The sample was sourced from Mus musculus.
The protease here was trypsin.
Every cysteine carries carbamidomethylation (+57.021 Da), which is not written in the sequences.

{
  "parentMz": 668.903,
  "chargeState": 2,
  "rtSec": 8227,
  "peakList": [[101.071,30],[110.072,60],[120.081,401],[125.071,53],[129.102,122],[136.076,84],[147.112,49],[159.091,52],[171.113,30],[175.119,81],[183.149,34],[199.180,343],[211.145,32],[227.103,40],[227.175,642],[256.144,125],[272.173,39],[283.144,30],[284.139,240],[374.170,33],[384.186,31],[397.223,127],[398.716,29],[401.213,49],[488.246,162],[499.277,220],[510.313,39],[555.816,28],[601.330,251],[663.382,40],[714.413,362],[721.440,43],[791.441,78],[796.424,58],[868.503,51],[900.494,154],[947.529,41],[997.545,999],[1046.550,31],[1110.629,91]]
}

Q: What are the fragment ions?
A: 997.545 (y8); 227.175 (b2); 714.413 (y6); 199.180 (a2); 601.330 (y5); 284.139 (internal PW); 499.277 (y8²⁺); 488.246 (y4); 900.494 (y7); 397.223 (internal IPW); 256.144 (internal PW-CO); 1110.629 (y9); 175.119 (y1); 159.091 (immonium W); 401.213 (y3); 227.103 (internal PE); 183.149 (internal IP-CO); 211.145 (internal IP); 384.186 (y3-NH3); 555.816 (y9²⁺)

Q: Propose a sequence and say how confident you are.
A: ILIPWLLSPER [very strong]

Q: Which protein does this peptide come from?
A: Atlastin-1 (Atl1, Q8BH66), residues 299 to 309.